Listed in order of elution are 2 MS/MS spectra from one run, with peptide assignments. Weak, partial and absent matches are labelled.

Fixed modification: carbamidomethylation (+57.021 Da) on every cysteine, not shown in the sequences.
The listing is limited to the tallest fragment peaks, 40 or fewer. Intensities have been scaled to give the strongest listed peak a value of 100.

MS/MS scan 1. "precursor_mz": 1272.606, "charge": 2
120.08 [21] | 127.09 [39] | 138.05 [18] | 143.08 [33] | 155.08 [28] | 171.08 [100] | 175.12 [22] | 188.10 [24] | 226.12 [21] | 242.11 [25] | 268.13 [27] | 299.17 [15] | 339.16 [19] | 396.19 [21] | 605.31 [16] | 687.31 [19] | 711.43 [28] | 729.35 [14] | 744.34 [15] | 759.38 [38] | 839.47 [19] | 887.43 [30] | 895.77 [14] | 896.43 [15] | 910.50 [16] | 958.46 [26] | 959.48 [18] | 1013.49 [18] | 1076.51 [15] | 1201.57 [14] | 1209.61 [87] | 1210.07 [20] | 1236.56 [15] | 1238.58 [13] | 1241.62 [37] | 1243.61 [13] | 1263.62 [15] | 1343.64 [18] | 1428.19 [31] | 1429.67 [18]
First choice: no peptide assigned

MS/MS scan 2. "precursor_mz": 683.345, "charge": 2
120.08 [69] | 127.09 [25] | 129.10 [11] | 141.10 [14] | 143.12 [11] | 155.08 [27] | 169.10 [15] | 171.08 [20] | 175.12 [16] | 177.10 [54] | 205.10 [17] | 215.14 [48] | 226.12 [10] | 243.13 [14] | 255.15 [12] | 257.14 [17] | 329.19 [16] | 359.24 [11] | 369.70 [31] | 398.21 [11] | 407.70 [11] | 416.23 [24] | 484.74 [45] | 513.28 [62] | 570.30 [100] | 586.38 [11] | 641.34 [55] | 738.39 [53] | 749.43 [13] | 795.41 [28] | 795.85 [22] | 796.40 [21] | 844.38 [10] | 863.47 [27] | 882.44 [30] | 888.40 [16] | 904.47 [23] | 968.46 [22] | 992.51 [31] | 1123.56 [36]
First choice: EIMENYNIALR
Probability correct: 95%
Alternatives: none
Calculated monoisotopic mass: 1364.6758 Da
Ion assignments: {"175.12": "y1+", "359.24": "y3+", "749.43": "y6+", "863.47": "y7+", "992.51": "y8+", "1123.56": "y9+", "243.13": "b2+", "215.14": "a2+"}

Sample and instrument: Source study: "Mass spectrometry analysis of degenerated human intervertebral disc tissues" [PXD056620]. The sample derives from Homo sapiens. Experimental condition: material: intervertebral disc; clinical group: degenerative disc disease. The enzyme used for digestion was trypsin. Instrument and fragmentation method: Q Exactive HF, HCD.